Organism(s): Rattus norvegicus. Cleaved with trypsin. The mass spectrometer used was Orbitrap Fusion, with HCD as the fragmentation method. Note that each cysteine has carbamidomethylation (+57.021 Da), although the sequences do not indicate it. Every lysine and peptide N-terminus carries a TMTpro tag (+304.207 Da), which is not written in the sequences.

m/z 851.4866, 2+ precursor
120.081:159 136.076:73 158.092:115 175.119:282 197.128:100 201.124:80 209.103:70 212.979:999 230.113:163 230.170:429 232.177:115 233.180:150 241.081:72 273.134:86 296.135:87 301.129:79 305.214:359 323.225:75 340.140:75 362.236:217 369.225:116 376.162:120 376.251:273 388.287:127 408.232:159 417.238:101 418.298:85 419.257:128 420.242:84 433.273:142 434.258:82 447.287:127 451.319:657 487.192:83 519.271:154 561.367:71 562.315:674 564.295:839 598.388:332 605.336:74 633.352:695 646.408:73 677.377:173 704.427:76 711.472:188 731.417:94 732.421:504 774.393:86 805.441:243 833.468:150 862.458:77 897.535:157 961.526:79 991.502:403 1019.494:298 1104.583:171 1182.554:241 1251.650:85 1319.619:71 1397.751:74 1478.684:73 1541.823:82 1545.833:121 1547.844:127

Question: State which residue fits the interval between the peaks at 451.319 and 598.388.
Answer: Delta = 147.069; match: phenylalanine (F) (residue mass 147.068).

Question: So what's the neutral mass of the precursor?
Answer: Evaluating 2 × (m/z − 1.00728) gives 1700.959 Da.

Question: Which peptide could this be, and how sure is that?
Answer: GSDLQGELFK (0.99)

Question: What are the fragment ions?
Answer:
y1	451.319
y2	598.388
y3	711.472
y5	897.535
b1	362.236
b3	564.295
b4	677.377
b5	805.441
b6	862.458
b7	991.502
b8	1104.583
b9	1251.650
F immonium	120.081
whole tag	305.214

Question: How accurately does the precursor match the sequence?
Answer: The theoretical value, m/z 851.4870, yields a relative error of -0.5 ppm.

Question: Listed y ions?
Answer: y1, y2, y3 and y5.

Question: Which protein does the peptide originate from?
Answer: Mitogen-activated protein kinase 4 (Mapk4, Q63454), residues 62 to 71.

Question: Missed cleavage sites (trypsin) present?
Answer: No missed sites.